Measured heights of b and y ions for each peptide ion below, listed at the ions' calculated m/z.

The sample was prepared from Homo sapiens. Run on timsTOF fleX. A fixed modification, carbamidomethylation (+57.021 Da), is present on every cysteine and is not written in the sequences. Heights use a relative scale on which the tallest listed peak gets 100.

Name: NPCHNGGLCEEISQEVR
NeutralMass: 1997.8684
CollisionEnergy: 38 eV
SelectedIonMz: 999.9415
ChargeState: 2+
productMz: [531.2885,623.2355,850.3624,1139.4357,1149.5205,1596.6530]
i: [38.8,89.8,81.6,67.3,100.0,71.4]
ann: ["y4","b5","b8","b10","y9","b14"]

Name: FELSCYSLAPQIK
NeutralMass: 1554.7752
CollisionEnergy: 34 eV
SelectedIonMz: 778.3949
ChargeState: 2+
productMz: [260.1969,277.1183,390.2024,477.2344,485.3082,556.3453,669.4294,756.4614,800.3284,887.3604,919.5247,1071.4816,1079.5554,1166.5874,1279.6715,1296.5929]
i: [100.0,56.3,88.5,72.4,71.2,68.9,50.6,43.7,50.6,28.7,70.1,35.6,27.6,58.6,52.9,68.9]
ann: ["y2","b2","b3","b4","y4","y5","y6","y7","b6","b7","y8","b9","y9","y10","y11","b11"]

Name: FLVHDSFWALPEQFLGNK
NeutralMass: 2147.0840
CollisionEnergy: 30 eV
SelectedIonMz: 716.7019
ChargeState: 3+
productMz: [431.2613,466.7455,516.7505,523.2875,552.2691,578.3297,608.8111,699.3461,706.3882,835.4308,846.4145,859.4223,932.4836,1001.4965,1032.4938,1045.5676,1103.5309,1216.6150,1302.6841]
i: [53.0,87.2,100.0,58.1,53.0,43.6,57.3,64.9,38.5,47.0,50.4,63.2,79.5,32.5,31.6,35.9,45.3,68.4,37.6]
ann: ["y4","y8(2+)","b8(2+)","y9(2+)","b9(2+)","y5","b10(2+)","b6","y6","y7","b7","b14(2+)","y8","b17(2+)","b8","y9","b9","b10","y11"]

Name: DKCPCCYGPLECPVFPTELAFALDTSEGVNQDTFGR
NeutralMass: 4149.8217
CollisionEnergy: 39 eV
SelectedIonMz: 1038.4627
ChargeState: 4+
productMz: [379.2088,480.2565,497.2411,561.7623,595.2834,661.2432,723.3420,769.8577,770.7880,805.3763,821.2739,837.3849,936.4534,942.3828,984.3372,993.4749,1035.4923,1041.3586,1105.9543,1122.5175,1134.5426,1198.0149,1208.0768,1209.5494,1251.4955,1306.1373,1307.0676,1471.6470,1609.7452]
i: [29.9,46.1,51.3,75.2,36.7,22.2,18.8,54.7,66.7,39.3,20.5,100.0,39.3,47.9,33.3,70.1,49.6,37.6,43.6,35.0,40.2,45.3,46.1,24.8,8.5,25.6,47.0,49.6,34.2]
ann: ["y3","y4","y9(2+)","y10(2+)","y5","b5","y6","y14(2+)","b12(2+)","y15(2+)","b6","y7","y8","b15(2+)","b7","y9","y19(2+)","b8","b18(2+)","y10","y21(2+)","b20(2+)","y22(2+)","y11","b10","y24(2+)","b22(2+)","b25(2+)","y15"]

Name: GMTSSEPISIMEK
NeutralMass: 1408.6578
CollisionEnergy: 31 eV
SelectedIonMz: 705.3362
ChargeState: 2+
productMz: [407.1959,464.1810,593.2236,607.3120,803.3604,817.4488,946.4914,1003.4765,1033.5234,1120.5554,1221.6031,1263.5596]
i: [39.1,83.9,66.7,71.2,27.6,74.7,85.1,60.9,34.5,100.0,37.9,13.8]
ann: ["y3","b5","b6","y5","b8","y7","y8","b10","y9","y10","y11","b12"]

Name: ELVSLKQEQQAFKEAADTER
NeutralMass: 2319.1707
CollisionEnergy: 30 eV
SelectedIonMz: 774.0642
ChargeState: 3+
productMz: [405.2092,542.3184,791.3530,825.8895,829.9410,889.9370,919.4479,958.4916]
i: [56.3,71.2,56.3,57.5,74.7,72.4,100.0,80.5]
ann: ["y3","b5","y7","y14(2+)","b14(2+)","y15(2+)","y8","b17(2+)"]

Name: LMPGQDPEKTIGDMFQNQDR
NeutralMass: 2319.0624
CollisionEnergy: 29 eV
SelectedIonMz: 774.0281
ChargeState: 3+
productMz: [290.1459,605.8105,634.3212,660.3060,757.3549,807.3744,830.8891,839.8963,897.4098,961.4391,989.9498,1038.4762,1097.5295,1110.4633]
i: [60.3,62.8,11.5,28.2,23.1,48.7,53.9,56.4,61.5,57.7,100.0,78.2,26.9,47.4]
ann: ["y2","b11(2+)","b12(2+)","y5","b14(2+)","y6","b15(2+)","y14(2+)","y15(2+)","y16(2+)","y17(2+)","y18(2+)","b10","y9"]

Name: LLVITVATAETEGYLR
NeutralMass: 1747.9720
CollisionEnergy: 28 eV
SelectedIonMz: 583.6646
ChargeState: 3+
productMz: [439.3279,451.2664,508.2878,540.3755,637.3304,639.4440,710.4811,738.3781,867.4207,882.5659,938.4578,1039.5055,1110.5426]
i: [63.6,33.8,72.7,79.2,76.6,79.2,68.8,100.0,75.3,39.0,96.1,61.0,61.0]
ann: ["b4","y3","y4","b5","y5","b6","b7","y6","y7","b9","y8","y9","y10"]